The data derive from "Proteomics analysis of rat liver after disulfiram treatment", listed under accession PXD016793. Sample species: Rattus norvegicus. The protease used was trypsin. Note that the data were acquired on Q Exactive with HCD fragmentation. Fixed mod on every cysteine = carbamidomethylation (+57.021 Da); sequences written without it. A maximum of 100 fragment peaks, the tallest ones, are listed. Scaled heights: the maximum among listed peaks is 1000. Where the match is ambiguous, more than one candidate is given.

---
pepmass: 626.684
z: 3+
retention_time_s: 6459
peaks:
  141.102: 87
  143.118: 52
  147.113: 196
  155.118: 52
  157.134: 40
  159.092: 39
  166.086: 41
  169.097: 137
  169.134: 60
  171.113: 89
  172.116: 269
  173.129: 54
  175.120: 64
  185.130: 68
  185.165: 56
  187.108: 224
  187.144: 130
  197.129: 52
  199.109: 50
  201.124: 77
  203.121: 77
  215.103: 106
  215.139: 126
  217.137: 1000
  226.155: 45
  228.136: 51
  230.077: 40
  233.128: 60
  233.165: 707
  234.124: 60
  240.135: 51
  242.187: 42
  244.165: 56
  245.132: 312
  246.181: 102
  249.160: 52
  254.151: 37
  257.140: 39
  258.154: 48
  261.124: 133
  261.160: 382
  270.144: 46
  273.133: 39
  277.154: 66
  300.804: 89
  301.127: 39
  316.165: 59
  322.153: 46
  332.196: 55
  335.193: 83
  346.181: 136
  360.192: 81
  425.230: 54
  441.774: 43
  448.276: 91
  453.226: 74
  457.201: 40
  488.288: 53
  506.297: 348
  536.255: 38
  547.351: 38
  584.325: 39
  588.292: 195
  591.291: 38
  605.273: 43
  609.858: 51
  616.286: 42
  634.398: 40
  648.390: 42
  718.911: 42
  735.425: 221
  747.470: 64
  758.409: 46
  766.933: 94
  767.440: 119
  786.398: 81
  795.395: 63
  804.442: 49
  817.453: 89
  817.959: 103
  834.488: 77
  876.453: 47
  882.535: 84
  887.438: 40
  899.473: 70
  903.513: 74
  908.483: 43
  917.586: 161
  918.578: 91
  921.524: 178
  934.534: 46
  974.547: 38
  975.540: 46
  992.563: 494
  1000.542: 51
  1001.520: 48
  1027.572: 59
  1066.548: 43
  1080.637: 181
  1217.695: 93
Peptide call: MLTPAFHYGILKPYVK
Confidence: secure, 99%
Modifications: none | Molecular formula: C92H140N20O20S | Calculated mass: 1877.0273 Da | Matched intensity: 33% | Bond coverage: 10 of 15 | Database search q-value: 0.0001 | Precursor neutral mass: 1877.030 Da | Residues the ladder does not order: M1-L2, P4-F6, G9-I10, P13-Y14
Assigned peaks: 147.113 is y_1; 217.137 is a_2; 245.132 is b_2; 246.181 is y_2; 270.144 is int. TPA; 316.165 is int. PAF; 346.181 is b_3; 360.192 is int. PYV; 453.226 is int. PAFH; 488.288 is y_4-H2O; 506.297 is y_4; 616.286 is int. PAFHY; 634.398 is y_5; 747.470 is y_6; 758.409 is y_13-NH3^2; 766.933 is y_13^2; 767.440 is y_13^2+i; 817.453 is y_14^2; 817.959 is y_14^2+i; 917.586 is y_8; 1080.637 is y_9; 1217.695 is y_10
Likely interfering peptide: FLASVSTVLTSK (2+, m/z 626.86): 261.160 is b_2; 332.196 is b_3; 335.193 is y_3; 448.276 is y_4; 648.390 is y_6; 735.425 is y_7; 834.488 is y_8; 921.524 is y_9; 992.563 is y_10